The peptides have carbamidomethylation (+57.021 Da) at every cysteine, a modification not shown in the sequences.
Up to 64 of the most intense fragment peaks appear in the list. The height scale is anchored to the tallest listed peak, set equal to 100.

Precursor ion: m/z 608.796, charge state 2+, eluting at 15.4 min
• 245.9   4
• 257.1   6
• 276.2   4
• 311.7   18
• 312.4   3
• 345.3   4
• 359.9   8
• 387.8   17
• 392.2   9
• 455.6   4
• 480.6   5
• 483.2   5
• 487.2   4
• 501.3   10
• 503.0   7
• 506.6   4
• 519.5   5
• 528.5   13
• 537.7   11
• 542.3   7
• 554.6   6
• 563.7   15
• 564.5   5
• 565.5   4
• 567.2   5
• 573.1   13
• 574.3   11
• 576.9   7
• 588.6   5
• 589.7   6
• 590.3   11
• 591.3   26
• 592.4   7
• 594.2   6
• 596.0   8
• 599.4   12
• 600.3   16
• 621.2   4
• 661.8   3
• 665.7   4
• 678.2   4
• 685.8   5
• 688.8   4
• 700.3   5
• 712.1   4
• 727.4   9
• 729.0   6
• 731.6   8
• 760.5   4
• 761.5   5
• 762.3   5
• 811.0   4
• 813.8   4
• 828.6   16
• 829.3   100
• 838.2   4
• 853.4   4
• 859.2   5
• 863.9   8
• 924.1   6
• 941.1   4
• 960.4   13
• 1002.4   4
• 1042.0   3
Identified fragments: 276.2 y2; 829.3 y7; 960.4 y8; 537.7 y9++; 573.1 y10++; 257.1 b3
Candidate: AANMPNDNITR - very high
PTMs: none | Elemental formula: C48H81N17O18S | Intensity explained: 26% | Bond coverage: 5 of 10 | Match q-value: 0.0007 | Taxon: Trichococcus patagoniensis | Stretches of unproven order: P5-I9, T10-R11

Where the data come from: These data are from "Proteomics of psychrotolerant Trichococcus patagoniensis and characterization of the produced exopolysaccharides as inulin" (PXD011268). This one is from Trichococcus patagoniensis. Recorded for this sample: strain: DSM 18806T; material: cells; treatment: growth at 0 °C; extract: French press lysate, in-gel tryptic digest; fraction: gel slice d. Peptides were produced with trypsin as the protease. The mass spectrometer used was LTQ Orbitrap, with CID as the fragmentation method. Expect fragment mass errors of up to 0.5 m/z.